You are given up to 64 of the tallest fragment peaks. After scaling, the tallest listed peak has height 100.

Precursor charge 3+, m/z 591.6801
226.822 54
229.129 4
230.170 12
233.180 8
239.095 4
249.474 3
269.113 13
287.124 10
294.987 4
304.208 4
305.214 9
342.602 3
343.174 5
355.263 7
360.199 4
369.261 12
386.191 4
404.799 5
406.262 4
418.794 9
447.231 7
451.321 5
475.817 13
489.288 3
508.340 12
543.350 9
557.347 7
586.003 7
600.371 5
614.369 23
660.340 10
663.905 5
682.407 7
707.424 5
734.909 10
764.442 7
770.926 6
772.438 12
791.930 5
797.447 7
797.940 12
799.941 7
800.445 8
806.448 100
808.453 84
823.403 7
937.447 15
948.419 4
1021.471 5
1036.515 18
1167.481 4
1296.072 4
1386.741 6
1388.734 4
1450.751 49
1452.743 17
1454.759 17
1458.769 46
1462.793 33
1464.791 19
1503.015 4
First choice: [TMTpro]-K[TMTpro]VNYNVSNAR
Estimated confidence: very strong
Other candidates: none
Mods: a TMTpro tag on the N-terminus and a TMTpro tag on K1; Chemical formula: C65[13C]14H131N19[15N]4O22; Precursor mass error: -0.3 ppm; Matched intensity: 21%; Backbone bonds with an ion: 8 of 9; Protein match: DNA-directed RNA polymerase subunit alpha (rpoA, Q6MJ36); Residues: 183-192; Organism: Bdellovibrio bacteriovorus; Measured neutral mass: 1772.018 Da
What each peak is: 614.369 = b5++, 1036.515 = y9, 937.447 = y8, 475.817 = b3++, 369.261 = b1++, 660.340 = y6, 305.214 = intact tag, 418.794 = b2++, 764.442 = b8++, 823.403 = y7, 447.231 = y4, 586.003 = prec-NH3+++, 557.347 = b4++, 663.905 = b6++, 343.174 = y3-NH3, 707.424 = b7++, 229.129 = y2-NH3, 360.199 = y3

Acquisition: The sample was obtained from Bdellovibrio bacteriovorus HD100. Sample details: strain: HD100 and K-12 MG1655; material: cell pellet; genotype: wild type; medium: Ca/HEPES buffer. Enzyme: trypsin. Instrument | Orbitrap Fusion Lumos.